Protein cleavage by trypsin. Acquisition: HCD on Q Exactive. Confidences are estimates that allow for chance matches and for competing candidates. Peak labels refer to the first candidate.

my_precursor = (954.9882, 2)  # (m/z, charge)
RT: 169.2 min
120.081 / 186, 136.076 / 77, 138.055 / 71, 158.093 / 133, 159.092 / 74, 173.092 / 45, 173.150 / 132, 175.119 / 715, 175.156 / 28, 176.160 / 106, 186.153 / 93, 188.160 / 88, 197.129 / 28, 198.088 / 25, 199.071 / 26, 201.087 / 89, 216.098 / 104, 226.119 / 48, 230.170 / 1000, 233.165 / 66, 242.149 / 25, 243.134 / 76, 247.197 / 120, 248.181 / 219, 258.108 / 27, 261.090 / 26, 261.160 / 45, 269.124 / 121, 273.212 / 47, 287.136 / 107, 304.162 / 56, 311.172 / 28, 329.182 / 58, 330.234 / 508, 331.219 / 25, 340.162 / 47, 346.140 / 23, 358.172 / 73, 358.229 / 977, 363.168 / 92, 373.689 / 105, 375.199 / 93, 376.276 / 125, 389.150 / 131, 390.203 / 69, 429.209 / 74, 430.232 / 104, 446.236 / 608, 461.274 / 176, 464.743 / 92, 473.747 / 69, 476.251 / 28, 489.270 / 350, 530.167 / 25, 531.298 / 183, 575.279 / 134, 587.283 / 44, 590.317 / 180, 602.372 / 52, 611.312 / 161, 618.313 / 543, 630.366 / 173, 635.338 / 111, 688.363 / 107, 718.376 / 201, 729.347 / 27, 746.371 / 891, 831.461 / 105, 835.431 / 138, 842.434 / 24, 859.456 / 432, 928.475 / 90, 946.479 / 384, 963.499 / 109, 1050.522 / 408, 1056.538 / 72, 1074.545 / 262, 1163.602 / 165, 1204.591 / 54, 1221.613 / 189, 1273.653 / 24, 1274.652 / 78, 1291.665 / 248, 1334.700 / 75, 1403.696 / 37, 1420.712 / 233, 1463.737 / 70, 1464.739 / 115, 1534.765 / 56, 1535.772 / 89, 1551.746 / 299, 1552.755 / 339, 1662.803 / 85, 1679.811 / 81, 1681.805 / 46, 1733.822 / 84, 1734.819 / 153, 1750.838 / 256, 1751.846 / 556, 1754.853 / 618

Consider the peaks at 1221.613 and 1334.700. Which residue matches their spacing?
Measured gap 113.087 versus residue mass 113.084: a match to leucine or isoleucine (L/I).

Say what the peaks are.
175.119 → y(1) +R
304.162 → y(2) +E
375.199 → y(3) +A
446.236 → y(4) +A
575.279 → y(5) +Q[Deamidated]
688.363 → y(6) +L
835.431 → y(7) +F
963.499 → y(8) +Q
1050.522 → y(9) +S
1163.602 → y(10) +I
1291.665 → y(11) +Q
1420.712 → y(12) +E
1551.746 → y(13) +M
358.229 → b(1) +[TMT6plex]-Q
489.270 → b(2) +M
618.313 → b(3) +E
746.371 → b(4) +Q
859.456 → b(5) +I
946.479 → b(6) +S
1074.545 → b(7) +Q
1221.613 → b(8) +F
1334.700 → b(9) +L
1463.737 → b(10) +Q[Deamidated]
1534.765 → b(11) +A
158.093 → y(1)-NH3
287.136 → y(2)-NH3
358.172 → y(3)-NH3
429.209 → y(4)-NH3
1273.653 → y(11)-H2O
729.347 → b(4)-NH3
842.434 → b(5)-NH3
928.475 → b(6)-H2O
1056.538 → b(7)-H2O
1204.591 → b(8)-NH3
330.234 → a(1)
461.274 → a(2)
590.317 → a(3)
718.376 → a(4)
831.461 → a(5)
173.092 → int(Q[Deamidated]A-CO)
198.088 → int(SQ-H2O)
201.087 → int(Q[Deamidated]A)
216.098 → int(SQ)
233.165 → int(FL-CO)
242.149 → int(QI)
243.134 → int(LQ[Deamidated])
258.108 → int(EQ)
261.090 → int(ME)
261.160 → int(FL)
311.172 → int(QIS-H2O)
329.182 → int(QIS)
363.168 → int(SQF)
389.150 → int(MEQ)
390.203 → int(FLQ[Deamidated])
476.251 → int(ISQF)
120.081 → immonium F
230.170 → intact tag
1464.739 → b(10) M+1
1535.772 → b(11) M+1
1552.755 → y(13) M+1

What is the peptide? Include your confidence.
{"[TMT6plex]-QMEQISQFLQ[Deamidated]AAER": "confident"}

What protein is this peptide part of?
Transgelin-2 (TAGLN2, P37802), residues 89 to 102.

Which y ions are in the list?
y1, y2, y3, y4, y5, y6, y7, y8, y9, y10, y11, y12 and y13.

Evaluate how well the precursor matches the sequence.
Calculation gives m/z 954.9880, hence an error of +0.2 ppm.